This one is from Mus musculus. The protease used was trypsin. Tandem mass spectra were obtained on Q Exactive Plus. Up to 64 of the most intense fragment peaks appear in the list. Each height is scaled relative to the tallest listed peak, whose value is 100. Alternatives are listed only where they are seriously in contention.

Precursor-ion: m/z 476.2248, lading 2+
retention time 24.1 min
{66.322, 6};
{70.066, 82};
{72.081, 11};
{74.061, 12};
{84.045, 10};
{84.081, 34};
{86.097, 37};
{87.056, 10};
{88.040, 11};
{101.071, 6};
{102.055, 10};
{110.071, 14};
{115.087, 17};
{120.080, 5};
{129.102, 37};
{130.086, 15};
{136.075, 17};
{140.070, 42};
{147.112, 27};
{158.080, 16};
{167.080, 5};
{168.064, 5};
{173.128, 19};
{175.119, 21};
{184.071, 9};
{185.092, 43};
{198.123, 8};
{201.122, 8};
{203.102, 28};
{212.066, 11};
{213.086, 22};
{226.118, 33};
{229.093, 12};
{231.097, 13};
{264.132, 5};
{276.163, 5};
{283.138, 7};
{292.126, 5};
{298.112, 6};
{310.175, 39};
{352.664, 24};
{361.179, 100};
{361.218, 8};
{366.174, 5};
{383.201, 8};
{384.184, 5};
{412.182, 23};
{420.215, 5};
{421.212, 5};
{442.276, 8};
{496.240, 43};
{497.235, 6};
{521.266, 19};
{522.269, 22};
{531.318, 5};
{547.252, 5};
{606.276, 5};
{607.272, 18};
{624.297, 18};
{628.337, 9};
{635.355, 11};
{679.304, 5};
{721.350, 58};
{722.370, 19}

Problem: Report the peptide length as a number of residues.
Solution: The peptide is 8 residues long.

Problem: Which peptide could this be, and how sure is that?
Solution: ETPQGEYK
Match probability: 99%
Not ruled out: none

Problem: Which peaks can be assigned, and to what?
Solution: 361.179 y6++ | 70.066 immonium P | 721.350 y6+ | 496.240 y4+ | 310.175 y2+ | 129.102 y1-H2O+ | 84.081 immonium K-NH3 | 226.118 PQ internal | 203.102 a2+ | 147.112 y1+ | 352.664 y6-NH3++ | 412.182 PQGE internal | 213.086 b2-H2O+ | 624.297 y5+ | 607.272 y5-NH3+ | 136.075 immonium Y | 130.086 y1-NH3+ | 231.097 b2+ | 74.061 immonium T | 84.045 immonium E-H2O | 102.055 a1+ | 198.123 PQ-CO internal | 283.138 PQG internal | 101.071 immonium Q | 421.212 y3-H2O+

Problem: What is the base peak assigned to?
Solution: The peak at m/z 361.179 is assigned to y6++, which represents the last 6 residues (PQGEYK), charge 2+.

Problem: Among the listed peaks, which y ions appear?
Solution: y1, y2, y4, y5 and y6.

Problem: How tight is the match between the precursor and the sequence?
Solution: The computed m/z is 476.2245; the error is therefore +0.5 ppm.